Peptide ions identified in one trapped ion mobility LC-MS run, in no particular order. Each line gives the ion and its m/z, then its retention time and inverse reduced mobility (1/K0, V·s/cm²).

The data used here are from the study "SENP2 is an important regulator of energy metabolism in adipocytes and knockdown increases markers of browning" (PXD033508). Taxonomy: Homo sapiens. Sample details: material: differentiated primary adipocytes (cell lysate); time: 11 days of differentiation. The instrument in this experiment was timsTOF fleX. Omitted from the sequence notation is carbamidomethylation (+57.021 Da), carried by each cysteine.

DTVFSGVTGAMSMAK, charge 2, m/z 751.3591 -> 1/K0 0.978, RT 49.3 min
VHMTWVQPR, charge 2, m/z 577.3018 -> 1/K0 0.890, RT 19.4 min
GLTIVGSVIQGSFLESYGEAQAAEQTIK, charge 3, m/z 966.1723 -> 1/K0 1.128, RT 79.6 min
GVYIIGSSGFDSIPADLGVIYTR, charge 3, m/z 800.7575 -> 1/K0 1.041, RT 78.8 min
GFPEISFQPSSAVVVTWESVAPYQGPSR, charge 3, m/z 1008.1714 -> 1/K0 1.122, RT 79.1 min
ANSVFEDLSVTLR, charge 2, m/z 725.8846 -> 1/K0 0.958, RT 61.6 min
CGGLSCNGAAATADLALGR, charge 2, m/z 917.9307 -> 1/K0 1.073, RT 35.6 min
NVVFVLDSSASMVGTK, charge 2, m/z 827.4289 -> 1/K0 1.019, RT 51.8 min
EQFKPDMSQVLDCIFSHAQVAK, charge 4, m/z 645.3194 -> 1/K0 0.872, RT 75.1 min
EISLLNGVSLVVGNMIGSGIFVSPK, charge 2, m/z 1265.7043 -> 1/K0 1.303, RT 81.3 min
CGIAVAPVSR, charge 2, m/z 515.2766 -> 1/K0 0.827, RT 12.6 min
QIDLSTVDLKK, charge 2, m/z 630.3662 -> 1/K0 0.913, RT 25.2 min
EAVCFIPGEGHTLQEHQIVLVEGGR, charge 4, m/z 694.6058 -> 1/K0 0.918, RT 43.4 min
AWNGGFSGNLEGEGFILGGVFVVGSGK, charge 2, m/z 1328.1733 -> 1/K0 1.320, RT 79.6 min
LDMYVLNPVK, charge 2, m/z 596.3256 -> 1/K0 0.883, RT 45.3 min
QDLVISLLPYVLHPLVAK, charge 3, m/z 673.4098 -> 1/K0 0.956, RT 80.0 min
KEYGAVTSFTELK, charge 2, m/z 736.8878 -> 1/K0 0.975, RT 28.9 min
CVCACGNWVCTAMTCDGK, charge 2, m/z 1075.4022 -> 1/K0 1.128, RT 38.9 min
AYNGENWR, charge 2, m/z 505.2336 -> 1/K0 0.811, RT 9.1 min
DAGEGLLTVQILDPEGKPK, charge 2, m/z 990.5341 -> 1/K0 1.264, RT 52.9 min
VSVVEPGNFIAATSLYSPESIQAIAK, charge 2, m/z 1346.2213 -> 1/K0 1.321, RT 74.2 min
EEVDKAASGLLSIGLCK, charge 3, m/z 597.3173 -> 1/K0 0.885, RT 46.7 min
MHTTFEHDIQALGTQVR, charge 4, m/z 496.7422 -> 1/K0 0.780, RT 36.1 min
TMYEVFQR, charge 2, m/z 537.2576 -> 1/K0 0.842, RT 29.9 min
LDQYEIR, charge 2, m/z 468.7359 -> 1/K0 0.816, RT 12.2 min
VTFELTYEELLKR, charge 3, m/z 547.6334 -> 1/K0 0.791, RT 55.8 min
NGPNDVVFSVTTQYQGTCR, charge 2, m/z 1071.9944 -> 1/K0 1.160, RT 40.9 min
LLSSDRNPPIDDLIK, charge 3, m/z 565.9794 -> 1/K0 0.780, RT 38.7 min
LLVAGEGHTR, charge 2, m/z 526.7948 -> 1/K0 0.876, RT 5.8 min
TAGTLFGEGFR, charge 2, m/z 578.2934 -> 1/K0 0.868, RT 40.1 min
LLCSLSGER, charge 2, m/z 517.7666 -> 1/K0 0.827, RT 15.1 min
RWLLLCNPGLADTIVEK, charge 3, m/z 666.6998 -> 1/K0 0.829, RT 59.0 min
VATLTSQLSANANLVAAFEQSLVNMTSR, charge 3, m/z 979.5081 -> 1/K0 1.044, RT 80.7 min
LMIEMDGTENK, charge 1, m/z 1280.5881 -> 1/K0 1.539, RT 26.0 min
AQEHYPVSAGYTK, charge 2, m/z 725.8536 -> 1/K0 0.983, RT 7.0 min
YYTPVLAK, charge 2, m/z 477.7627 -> 1/K0 0.841, RT 21.4 min
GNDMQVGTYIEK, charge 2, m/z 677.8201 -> 1/K0 0.926, RT 23.4 min
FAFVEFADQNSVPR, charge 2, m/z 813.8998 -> 1/K0 1.008, RT 52.9 min
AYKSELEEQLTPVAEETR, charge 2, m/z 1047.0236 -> 1/K0 1.141, RT 31.1 min
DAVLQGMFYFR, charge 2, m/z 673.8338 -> 1/K0 0.917, RT 66.1 min
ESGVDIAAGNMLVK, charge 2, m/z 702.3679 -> 1/K0 0.952, RT 37.1 min
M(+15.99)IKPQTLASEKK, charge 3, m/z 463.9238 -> 1/K0 0.767, RT 5.4 min
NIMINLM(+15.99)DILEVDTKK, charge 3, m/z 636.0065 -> 1/K0 0.839, RT 73.3 min
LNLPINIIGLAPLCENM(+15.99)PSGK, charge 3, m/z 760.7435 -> 1/K0 0.861, RT 78.3 min
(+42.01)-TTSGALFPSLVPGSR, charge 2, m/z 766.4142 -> 1/K0 1.056, RT 62.7 min
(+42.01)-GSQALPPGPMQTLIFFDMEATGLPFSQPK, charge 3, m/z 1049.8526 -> 1/K0 1.124, RT 81.4 min
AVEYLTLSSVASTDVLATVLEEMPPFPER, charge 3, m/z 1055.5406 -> 1/K0 1.079, RT 80.8 min
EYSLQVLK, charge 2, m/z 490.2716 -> 1/K0 0.828, RT 30.8 min
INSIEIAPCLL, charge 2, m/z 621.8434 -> 1/K0 0.888, RT 66.6 min
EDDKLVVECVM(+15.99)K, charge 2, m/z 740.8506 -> 1/K0 0.973, RT 14.5 min
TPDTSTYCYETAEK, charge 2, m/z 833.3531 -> 1/K0 1.015, RT 11.4 min
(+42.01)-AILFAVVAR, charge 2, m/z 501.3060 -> 1/K0 0.843, RT 81.4 min
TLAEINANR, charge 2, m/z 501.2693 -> 1/K0 0.815, RT 7.7 min
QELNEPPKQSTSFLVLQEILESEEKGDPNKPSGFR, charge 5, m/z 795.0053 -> 1/K0 0.993, RT 62.3 min
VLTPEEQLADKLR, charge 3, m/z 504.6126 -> 1/K0 0.790, RT 36.7 min
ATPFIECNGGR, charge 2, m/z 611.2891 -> 1/K0 0.888, RT 16.0 min
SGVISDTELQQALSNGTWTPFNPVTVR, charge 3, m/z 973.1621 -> 1/K0 1.006, RT 77.7 min
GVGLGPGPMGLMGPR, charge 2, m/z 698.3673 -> 1/K0 0.937, RT 47.7 min
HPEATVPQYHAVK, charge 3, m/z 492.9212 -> 1/K0 0.799, RT 6.8 min
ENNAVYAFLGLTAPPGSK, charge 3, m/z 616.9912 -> 1/K0 0.881, RT 68.6 min
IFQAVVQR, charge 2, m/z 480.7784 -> 1/K0 0.823, RT 16.7 min
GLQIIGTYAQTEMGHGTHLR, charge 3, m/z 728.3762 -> 1/K0 0.931, RT 37.8 min
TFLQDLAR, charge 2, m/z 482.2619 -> 1/K0 0.829, RT 42.6 min
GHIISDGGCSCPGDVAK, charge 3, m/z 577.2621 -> 1/K0 0.776, RT 6.8 min